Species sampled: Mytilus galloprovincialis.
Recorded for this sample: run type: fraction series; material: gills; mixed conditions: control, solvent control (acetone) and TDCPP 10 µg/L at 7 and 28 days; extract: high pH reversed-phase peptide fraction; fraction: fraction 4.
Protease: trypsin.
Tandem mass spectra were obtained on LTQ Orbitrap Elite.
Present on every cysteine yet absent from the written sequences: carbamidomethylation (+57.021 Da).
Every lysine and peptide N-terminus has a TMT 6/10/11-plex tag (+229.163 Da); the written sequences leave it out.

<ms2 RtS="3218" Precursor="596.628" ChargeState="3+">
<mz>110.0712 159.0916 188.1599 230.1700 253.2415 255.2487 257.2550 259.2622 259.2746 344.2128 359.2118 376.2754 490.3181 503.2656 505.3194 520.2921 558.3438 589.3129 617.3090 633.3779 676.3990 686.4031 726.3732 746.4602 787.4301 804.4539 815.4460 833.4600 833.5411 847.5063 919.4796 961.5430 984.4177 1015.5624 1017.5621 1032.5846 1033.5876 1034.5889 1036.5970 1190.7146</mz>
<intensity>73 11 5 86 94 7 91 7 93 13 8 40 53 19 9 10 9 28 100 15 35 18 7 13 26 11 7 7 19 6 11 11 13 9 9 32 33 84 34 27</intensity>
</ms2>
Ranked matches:
#1 ESGNHDDQWNK	99%
Mods: only the fixed ones | Calculated mass: 1786.8640 Da | Intensity explained: 43% | Backbone bonds with an ion: 8 of 10 | From protein: Uncharacterized protein (MGAL_10B032120, A0A8B6CYA5) | Precursor neutral mass: 1786.862 Da | Order not fixed by the main ion series: S2-G3, H5-D6
Fragment annotation:
110.0712 Imm-H
159.0916 Imm-W
230.1700 intact tag
359.2118 b1
376.2754 y1
490.3181 y2
503.2656 b3
589.3129 a4
617.3090 b4
676.3990 y3
787.4301 y4-NH3
804.4539 y4
919.4796 y5
984.4177 b7